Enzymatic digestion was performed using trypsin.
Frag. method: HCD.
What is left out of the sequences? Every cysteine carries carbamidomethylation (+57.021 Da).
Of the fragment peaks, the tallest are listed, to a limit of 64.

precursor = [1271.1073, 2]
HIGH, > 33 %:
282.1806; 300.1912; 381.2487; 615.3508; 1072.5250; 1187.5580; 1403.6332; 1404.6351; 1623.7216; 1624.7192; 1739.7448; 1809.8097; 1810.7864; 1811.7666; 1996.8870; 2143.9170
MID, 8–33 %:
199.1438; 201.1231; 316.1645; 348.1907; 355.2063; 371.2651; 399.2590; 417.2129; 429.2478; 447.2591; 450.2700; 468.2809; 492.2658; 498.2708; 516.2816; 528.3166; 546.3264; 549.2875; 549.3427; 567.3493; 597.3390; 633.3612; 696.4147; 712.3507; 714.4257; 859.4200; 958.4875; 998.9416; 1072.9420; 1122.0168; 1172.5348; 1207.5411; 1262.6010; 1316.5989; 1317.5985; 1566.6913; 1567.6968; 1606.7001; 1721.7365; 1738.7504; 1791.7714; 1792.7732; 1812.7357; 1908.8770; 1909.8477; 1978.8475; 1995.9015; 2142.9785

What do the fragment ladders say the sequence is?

The precursor sits at m/z 1271.1073 with charge 2+, so the neutral mass is 2540.200 Da.

y-ion ladder, read starting at the C-terminus, from H2O plus a proton (19.018):
y? 355.2063: +336.1885 = an unresolved gap
y? 492.2658: +137.0595 = H
y? 549.2875: +57.0217 = G
y? 712.3507: +163.0632 = Y
y? 859.4200: +147.0693 = F
y? 958.4875: +99.0675 = V
y? 1072.5250: +114.0375 = N
y? 1187.5580: +115.0330 = a gap consistent with D
y? 1316.5989: +129.0409 = E
y? 1403.6332: +87.0343 = S
y? 1566.6913: +163.0581 = Y
y? 1623.7216: +57.0303 = G
y? 1738.7504: +115.0288 = D
y? 1995.9015: +257.1511 = tentatively E + K, or R + T, order unknown
MH+ minus the last y ion: 545.31 = an unresolved gap

b ions in order from the N-terminus, measured from a proton (1.007):
b2 199.1438: +198.1365 = a gap consistent with V + V
b3 300.1912: +101.0474 = T
b4 399.2590: +99.0678 = V
b5 546.3264: +147.0674 = F
b6 633.3612: +87.0348 = S

Given the precursor mass, the b ion at 633.3612 and the y ion at 1738.7504 break bonds that are 170.10 apart: tentatively A + V, or G + L/I, order unknown

That gives [gap 198.1365]TVFS[gap 170.10]DGYSE[gap 115.0330]NVFYGH[gap 336.1885]; these steps do not settle the rest.

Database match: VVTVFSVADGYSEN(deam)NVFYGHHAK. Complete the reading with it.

Gap 198.1365 -> VV (198.137)
Gap 170.10 -> VA (170.106)
Gap 115.0330 -> N(deam) (115.027)
Gap 336.1885 -> HAK (336.191)
Total: 2540.197 Da calculated, 2540.200 Da from the precursor.

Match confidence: 95%
Not ruled out: VVTVFSVADGYSENN(deam)VFYGHHAK [5%]
Fragment annotation for the first candidate:
* 355.2063 = y3+
* 492.2658 = y4+
* 549.2875 = y5+
* 712.3507 = y6+
* 859.4200 = y7+
* 958.4875 = y8+
* 1072.5250 = y9+
* 1187.5580 = y10+
* 1316.5989 = y11+
* 1403.6332 = y12+
* 1566.6913 = y13+
* 1623.7216 = y14+
* 1738.7504 = y15+
* 1995.9015 = y18+
* 199.1438 = b2+
* 300.1912 = b3+
* 399.2590 = b4+
* 546.3264 = b5+
* 633.3612 = b6+
* 201.1231 = y2-NH3+
* 1606.7001 = y14-NH3+
* 1721.7365 = y15-NH3+
* 1791.7714 = y16-H2O+
* 1792.7732 = y16-NH3+
* 1978.8475 = y18-NH3+
* 282.1806 = b3-H2O+
* 381.2487 = b4-H2O+
* 528.3166 = b5-H2O+
* 615.3508 = b6-H2O+
* 714.4257 = b7-H2O+
* 371.2651 = a4+
* 1262.6010 = prec-NH3++
* 348.1907 = int. TVF
* 447.2591 = int. VTVF
* 1317.5985 = y11+ M+1
* 1404.6351 = y12+ M+1
* 1567.6968 = y13+ M+1
* 1624.7192 = y14+ M+1